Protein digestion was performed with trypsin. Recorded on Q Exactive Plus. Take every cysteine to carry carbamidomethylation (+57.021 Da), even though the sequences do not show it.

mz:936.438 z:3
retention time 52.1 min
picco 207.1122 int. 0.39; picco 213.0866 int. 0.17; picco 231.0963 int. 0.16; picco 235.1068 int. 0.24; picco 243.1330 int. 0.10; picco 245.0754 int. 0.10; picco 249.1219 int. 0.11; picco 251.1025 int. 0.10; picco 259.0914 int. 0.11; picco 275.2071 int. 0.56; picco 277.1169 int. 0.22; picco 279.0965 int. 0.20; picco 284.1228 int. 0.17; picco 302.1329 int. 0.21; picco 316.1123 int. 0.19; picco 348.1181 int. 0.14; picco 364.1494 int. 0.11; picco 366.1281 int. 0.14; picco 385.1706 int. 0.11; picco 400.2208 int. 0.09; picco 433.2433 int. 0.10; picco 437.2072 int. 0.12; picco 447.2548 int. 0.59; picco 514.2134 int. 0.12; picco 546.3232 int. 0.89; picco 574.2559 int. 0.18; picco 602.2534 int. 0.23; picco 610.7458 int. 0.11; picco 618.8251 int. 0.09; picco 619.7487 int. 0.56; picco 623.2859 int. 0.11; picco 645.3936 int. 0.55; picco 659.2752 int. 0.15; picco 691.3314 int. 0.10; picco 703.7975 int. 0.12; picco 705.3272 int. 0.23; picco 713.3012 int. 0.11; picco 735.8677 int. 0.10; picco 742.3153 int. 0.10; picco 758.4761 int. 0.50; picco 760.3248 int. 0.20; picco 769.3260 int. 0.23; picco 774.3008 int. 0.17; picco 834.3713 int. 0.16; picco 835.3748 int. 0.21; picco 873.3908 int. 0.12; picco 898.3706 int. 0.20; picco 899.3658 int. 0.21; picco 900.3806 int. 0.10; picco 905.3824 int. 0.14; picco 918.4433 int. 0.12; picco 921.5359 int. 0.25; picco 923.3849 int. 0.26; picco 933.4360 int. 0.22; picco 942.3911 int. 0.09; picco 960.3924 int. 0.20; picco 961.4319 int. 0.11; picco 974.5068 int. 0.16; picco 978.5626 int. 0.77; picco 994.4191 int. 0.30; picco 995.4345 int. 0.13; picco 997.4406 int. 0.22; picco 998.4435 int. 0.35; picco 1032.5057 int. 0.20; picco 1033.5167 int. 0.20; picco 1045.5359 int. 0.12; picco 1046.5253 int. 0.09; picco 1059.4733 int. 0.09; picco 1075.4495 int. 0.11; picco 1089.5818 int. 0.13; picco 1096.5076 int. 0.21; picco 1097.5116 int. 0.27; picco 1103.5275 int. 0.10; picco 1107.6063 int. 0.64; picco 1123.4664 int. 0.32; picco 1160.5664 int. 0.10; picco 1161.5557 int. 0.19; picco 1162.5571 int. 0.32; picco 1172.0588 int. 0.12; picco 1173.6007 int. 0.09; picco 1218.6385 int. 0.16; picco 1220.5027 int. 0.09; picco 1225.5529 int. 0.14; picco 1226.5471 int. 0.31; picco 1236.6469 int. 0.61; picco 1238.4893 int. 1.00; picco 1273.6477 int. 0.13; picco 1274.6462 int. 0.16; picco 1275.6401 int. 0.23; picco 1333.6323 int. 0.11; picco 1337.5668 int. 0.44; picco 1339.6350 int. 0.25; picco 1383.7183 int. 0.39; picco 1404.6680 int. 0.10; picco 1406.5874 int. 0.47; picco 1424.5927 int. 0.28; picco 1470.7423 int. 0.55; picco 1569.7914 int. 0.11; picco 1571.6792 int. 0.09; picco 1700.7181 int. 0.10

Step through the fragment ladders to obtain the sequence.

A precursor at m/z 936.438 with charge 3+ means a neutral mass of 2806.292 Da.

Reading from the C-terminal end, the y series starts at water plus a proton (19.018):
y2 275.2071: +256.1893 = tentatively K + K
y4 447.2548: +172.0477 = a gap, perhaps D + G
y5 546.3232: +99.0684 = V
y6 645.3936: +99.0704 = V
y7 758.4761: +113.0825 = L/I
y8 921.5359: +163.0598 = Y
y9 978.5626: +57.0267 = G
y10 1107.6063: +129.0437 = E
y11 1236.6469: +129.0406 = E
y12 1383.7183: +147.0714 = F
y13 1470.7423: +87.0240 = S
Subtracting the last y ion from MH+: 1336.56 = a gap that this step does not resolve

Take a proton (1.007) as the start and read the b series from the N-terminus:
b2 279.0965: +278.0892 = a gap, perhaps D + Y, or F + M, or M + M(+15.99)
b3 366.1281: +87.0316 = S
b5 602.2534: +236.1253 = a gap, perhaps H + V
b6 659.2752: +57.0218 = G
b7 760.3248: +101.0496 = T
b8 923.3849: +163.0601 = Y
b9 994.4191: +71.0342 = A
b10 1123.4664: +129.0473 = E
b11 1238.4893: +115.0229 = D
b12 1337.5668: +99.0775 = V
b13 1424.5927: +87.0259 = S
b14 1571.6792: +147.0865 = F
b15 1700.7181: +129.0389 = E

Partial sequence: [278.0892]S[236.1253]GTYAEDVSFEEGYLVV[172.0477][256.1893]. Leu and Ile weigh the same, so both are written L.

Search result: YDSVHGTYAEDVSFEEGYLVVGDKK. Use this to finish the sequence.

Gap 278.0892 -> YD (278.090)
Gap 236.1253 -> VH (236.127)
Gap 172.0477 -> GD (172.048)
Gap 256.1893 -> KK (256.190)
Peptide mass: 2806.297 Da (calculated).

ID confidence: 99%
Peak labels:
275.2071 y_2+
447.2548 y_4+
546.3232 y_5+
645.3936 y_6+
758.4761 y_7+
921.5359 y_8+
978.5626 y_9+
1107.6063 y_10+
1236.6469 y_11+
618.8251 y_11++
1383.7183 y_12+
1470.7423 y_13+
735.8677 y_13++
1103.5275 y_20++
1172.0588 y_21++
279.0965 b_2+
366.1281 b_3+
602.2534 b_5+
659.2752 b_6+
760.3248 b_7+
923.3849 b_8+
994.4191 b_9+
1123.4664 b_10+
1238.4893 b_11+
619.7487 b_11++
1337.5668 b_12+
1424.5927 b_13+
1571.6792 b_14+
1700.7181 b_15+
1089.5818 y_10-H2O+
1218.6385 y_11-H2O+
348.1181 b_3-H2O+
742.3153 b_7-H2O+
905.3824 b_8-H2O+
610.7458 b_11-H2O++
1406.5874 b_13-H2O+
703.7975 b_13-H2O++
251.1025 a_2+
207.1122 YA-CO internal
231.0963 EE-CO internal
235.1068 YA internal
245.0754 ED internal
249.1219 FE-CO internal
259.0914 EE internal
277.1169 FE internal
284.1228 DSV-H2O internal
302.1329 DSV internal
316.1123 AED internal
364.1494 YAE internal
400.2208 VGDK internal
433.2433 GYLV internal